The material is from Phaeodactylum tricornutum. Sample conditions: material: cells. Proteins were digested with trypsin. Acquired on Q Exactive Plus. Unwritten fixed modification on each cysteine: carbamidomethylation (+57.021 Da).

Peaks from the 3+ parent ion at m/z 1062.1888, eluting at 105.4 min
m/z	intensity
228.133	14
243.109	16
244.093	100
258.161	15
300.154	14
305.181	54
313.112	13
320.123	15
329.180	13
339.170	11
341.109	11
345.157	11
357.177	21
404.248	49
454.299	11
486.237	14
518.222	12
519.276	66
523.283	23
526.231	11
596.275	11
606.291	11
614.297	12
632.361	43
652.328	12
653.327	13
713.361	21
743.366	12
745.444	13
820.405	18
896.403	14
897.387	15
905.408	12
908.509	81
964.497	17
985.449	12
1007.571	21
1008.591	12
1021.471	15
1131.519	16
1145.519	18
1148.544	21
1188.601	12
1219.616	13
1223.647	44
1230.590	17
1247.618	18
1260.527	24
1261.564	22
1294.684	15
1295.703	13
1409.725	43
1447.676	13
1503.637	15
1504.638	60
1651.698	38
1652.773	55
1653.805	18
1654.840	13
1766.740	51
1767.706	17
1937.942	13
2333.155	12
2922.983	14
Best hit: QVEWAVGTNYVWVDGADASEVYIIDVGTK (very high)
Formula: C145H214N34O47
Monoisotopic mass: 3183.5401 Da
Precursor error: +1.4 ppm
Explained intensity: 52%
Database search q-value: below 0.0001
Organism: Phaeodactylum tricornutum
Order not fixed by the main ion series: Q1-V2, W4-A5, G7-Y10, W12-A16, S19-E20, G27-K29
Ion assignments:
228.133	14	b2
243.109	16	?
244.093	100	internal-DGA
258.161	15	?
300.154	14	?
305.181	54	y3
313.112	13	?
320.123	15	?
329.180	13	a3
339.170	11	b3-H2O
341.109	11	?
345.157	11	?
357.177	21	b3
404.248	49	y4
454.299	11	?
486.237	14	internal-VEWA
518.222	12	?
519.276	66	y5
523.283	23	?
526.231	11	b4-NH3
596.275	11	b5-H2O
606.291	11	?
614.297	12	b5
632.361	43	y6
652.328	12	?
653.327	13	?
713.361	21	b6
743.366	12	?
745.444	13	y7
820.405	18	?
896.403	14	?
897.387	15	?
905.408	12	?
908.509	81	y8
964.497	17	?
985.449	12	?
1007.571	21	y9
1008.591	12	?
1021.471	15	?
1131.519	16	b10-NH3
1145.519	18	?
1148.544	21	b10
1188.601	12	?
1219.616	13	a11
1223.647	44	y11
1230.590	17	b11-NH3
1247.618	18	b11
1260.527	24	?
1261.564	22	?
1294.684	15	y12
1295.703	13	?
1409.725	43	y13
1447.676	13	?
1503.637	15	?
1504.638	60	?
1651.698	38	?
1652.773	55	?
1653.805	18	?
1654.840	13	?
1766.740	51	?
1767.706	17	?
1937.942	13	y18
2333.155	12	?
2922.983	14	?